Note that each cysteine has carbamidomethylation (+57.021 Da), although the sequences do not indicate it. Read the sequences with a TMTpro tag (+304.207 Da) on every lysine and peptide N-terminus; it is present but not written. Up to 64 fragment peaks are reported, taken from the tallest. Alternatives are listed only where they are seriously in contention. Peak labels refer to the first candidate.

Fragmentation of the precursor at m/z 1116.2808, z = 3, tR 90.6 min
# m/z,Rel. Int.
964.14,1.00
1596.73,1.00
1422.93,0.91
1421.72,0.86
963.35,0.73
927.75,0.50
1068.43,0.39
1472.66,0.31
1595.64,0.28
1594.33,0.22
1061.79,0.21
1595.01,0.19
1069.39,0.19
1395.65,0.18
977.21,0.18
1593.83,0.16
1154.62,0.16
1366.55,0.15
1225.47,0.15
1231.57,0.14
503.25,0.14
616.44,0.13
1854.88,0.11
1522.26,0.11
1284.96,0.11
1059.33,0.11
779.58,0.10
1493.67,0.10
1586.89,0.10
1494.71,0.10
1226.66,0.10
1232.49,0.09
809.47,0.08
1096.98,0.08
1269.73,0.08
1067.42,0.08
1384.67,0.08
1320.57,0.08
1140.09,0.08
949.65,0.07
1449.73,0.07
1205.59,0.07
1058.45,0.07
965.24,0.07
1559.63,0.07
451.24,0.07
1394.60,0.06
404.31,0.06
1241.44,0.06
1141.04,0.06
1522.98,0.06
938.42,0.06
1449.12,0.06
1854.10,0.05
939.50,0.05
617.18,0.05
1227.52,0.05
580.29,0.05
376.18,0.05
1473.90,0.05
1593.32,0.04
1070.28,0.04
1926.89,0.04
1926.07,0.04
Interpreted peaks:
| m/z | ion |
|---|---|
| 451.24 | y1 |
| 580.29 | y2 |
| 809.47 | y4 |
| 938.42 | y5 |
| 1067.42 | y6 |
| 1154.62 | y7 |
| 1225.47 | y8 |
| 1421.72 | y10 |
| 1854.10 | y11 |
| 927.75 | y11²⁺ |
| 977.21 | y12²⁺ |
| 1058.45 | y13²⁺ |
| 1140.09 | y14²⁺ |
| 1241.44 | y16²⁺ |
| 1284.96 | y17²⁺ |
| 1422.93 | y19²⁺ |
| 1472.66 | y20²⁺ |
| 404.31 | b1 |
| 503.25 | b2 |
| 616.44 | b3 |
| 779.58 | b4 |
| 1068.43 | b7 |
| 1231.57 | b8 |
| 1394.60 | b9 |
| 1493.67 | b10 |
| 1926.07 | b11 |
| 963.35 | b11²⁺ |
| 1061.79 | b13²⁺ |
| 1096.98 | b14²⁺ |
| 1205.59 | b16²⁺ |
| 1269.73 | b17²⁺ |
| 1384.67 | b19²⁺ |
| 376.18 | a1 |
| 1366.55 | y18²⁺ or a9 |
| 1069.39 | b7 13C |
| 1226.66 | y8 13C |
| 1232.49 | b8 13C |
| 1494.71 | b10 13C |
| 1926.89 | b11 13C |
Top candidate: VVLYSSDYYVKPVASEETQEK
Posterior probability: 99%
Other contenders: none in contention
PTMs: only the fixed ones
Precursor mass error: +1.2 ppm
Matched intensity: 62%
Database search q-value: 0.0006
From protein: S-arrestin (Sag, P20443)
Organism: Mus musculus
Measured neutral mass: 3345.821 Da
Order not shown by the fragments: S6-D7, P12-V13, T18-Q19

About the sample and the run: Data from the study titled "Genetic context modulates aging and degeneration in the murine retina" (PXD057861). Species: Mus musculus. Sample details: material: retina; mixed conditions: nine mouse strains at 4, 12 and 18 months, both sexes, plus pooled carrier channel. The sample was digested using trypsin. The measurements used Orbitrap Eclipse as the mass spectrometer and CID for fragmentation. Low-resolution MS/MS; allow 0.5 m/z on fragment masses.